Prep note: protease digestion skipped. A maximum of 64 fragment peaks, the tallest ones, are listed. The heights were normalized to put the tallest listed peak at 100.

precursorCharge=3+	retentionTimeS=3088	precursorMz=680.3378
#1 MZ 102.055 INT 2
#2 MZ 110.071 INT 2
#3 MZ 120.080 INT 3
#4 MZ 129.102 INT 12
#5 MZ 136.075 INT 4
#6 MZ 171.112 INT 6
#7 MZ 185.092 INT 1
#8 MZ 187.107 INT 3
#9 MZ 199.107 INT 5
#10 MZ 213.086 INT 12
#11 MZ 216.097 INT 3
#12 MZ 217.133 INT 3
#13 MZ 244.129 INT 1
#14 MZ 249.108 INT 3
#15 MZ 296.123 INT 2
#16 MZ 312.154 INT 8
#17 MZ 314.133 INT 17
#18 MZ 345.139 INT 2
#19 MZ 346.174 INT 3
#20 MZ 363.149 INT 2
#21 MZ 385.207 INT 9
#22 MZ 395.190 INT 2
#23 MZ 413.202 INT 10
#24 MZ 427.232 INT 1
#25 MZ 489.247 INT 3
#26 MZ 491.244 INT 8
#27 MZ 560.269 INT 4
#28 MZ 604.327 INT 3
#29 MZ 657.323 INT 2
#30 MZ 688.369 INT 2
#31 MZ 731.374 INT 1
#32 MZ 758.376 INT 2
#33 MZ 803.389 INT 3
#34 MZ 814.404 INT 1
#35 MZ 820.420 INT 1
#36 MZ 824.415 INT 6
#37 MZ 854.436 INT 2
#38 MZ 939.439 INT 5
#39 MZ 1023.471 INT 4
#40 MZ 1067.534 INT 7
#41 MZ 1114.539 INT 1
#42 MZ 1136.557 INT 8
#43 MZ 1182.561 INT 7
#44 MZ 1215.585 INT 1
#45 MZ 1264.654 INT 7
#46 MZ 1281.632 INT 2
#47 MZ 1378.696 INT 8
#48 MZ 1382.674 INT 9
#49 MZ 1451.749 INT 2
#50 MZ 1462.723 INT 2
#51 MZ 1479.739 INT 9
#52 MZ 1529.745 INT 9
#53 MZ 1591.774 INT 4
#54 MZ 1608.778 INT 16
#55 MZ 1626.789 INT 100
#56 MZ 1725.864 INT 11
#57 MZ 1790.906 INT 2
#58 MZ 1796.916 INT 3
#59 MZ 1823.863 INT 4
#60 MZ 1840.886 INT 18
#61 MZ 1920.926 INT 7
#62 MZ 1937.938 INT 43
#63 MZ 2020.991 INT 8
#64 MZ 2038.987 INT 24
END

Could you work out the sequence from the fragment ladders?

At charge 3+, a precursor m/z of 680.3378 gives a neutral mass of 2037.992 Da.

From a start of water plus a proton (19.018), the y ions read from the C-terminal end:
y2 249.108: +230.090 = a gap that fits E + T, or M + V (order open)
y3 363.149: +114.041 = N
y4 491.244: +128.095 = K
y5 604.327: +113.083 = L/I
y7 824.415: +220.088 = a gap that fits G + Y (order open)
y8 939.439: +115.024 = D
y9 1067.534: +128.095 = K
y10 1182.561: +115.027 = D
y11 1281.632: +99.071 = V
y12 1382.674: +101.042 = T
y13 1529.745: +147.071 = F
y14 1626.789: +97.044 = P
y15 1725.864: +99.075 = V
y16 1840.886: +115.022 = D
y17 1937.938: +97.052 = P
The gap from the last y ion to the whole peptide (MH+) is 101.06, which corresponds to T

b-ion ladder, read starting at the N-terminus, from a single proton (1.007):
b2 199.107: +198.100 = a gap that fits P + T (order open)
b3 314.133: +115.026 = D
b4 413.202: +99.069 = V
b6 657.323: +244.121 = a gap that fits F + P, or L/I + M (order open)
b7 758.376: +101.053 = T
b 1215.585: +457.209 = residues not identified by this step

So far the sequence reads TPDVPFTVDKD[220.088 Da]LKN[230.090 Da], with masses in place of the unread parts. Mass does not tell L from I, so L stands for either.

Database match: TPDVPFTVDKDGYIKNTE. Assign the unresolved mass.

- GY: calculated 220.085, observed 220.088
- TE: calculated 230.090, observed 230.090
The peptide's calculated mass is 2037.990 Da.

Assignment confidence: near certain, 99%
Peaks accounted for: 249.108 -> y2 | 363.149 -> y3 | 491.244 -> y4 | 604.327 -> y5 | 824.415 -> y7 | 939.439 -> y8 | 1067.534 -> y9 | 1182.561 -> y10 | 1281.632 -> y11 | 1382.674 -> y12 | 1529.745 -> y13 | 1626.789 -> y14 | 1725.864 -> y15 | 1840.886 -> y16 | 1937.938 -> y17 | 199.107 -> b2 | 314.133 -> b3 | 413.202 -> b4 | 657.323 -> b6 | 758.376 -> b7 | 1215.585 -> b11 | 345.139 -> y3-H2O | 1608.778 -> y14-H2O | 854.436 -> y15-H2O^2+ | 1823.863 -> y16-NH3 | 1920.926 -> y17-NH3 | 296.123 -> b3-H2O | 395.190 -> b4-H2O | 171.112 -> a2 | 385.207 -> a4 | 2038.987 -> prec | 185.092 -> int. PD-CO | 213.086 -> int. PD | 216.097 -> int. NT | 244.129 -> int. DK | 312.154 -> int. PDV | 346.174 -> int. PFT | 560.269 -> int. PFTVD | 688.369 -> int. PFTVDK | 102.055 -> immonium E | 120.080 -> immonium F | 136.075 -> immonium Y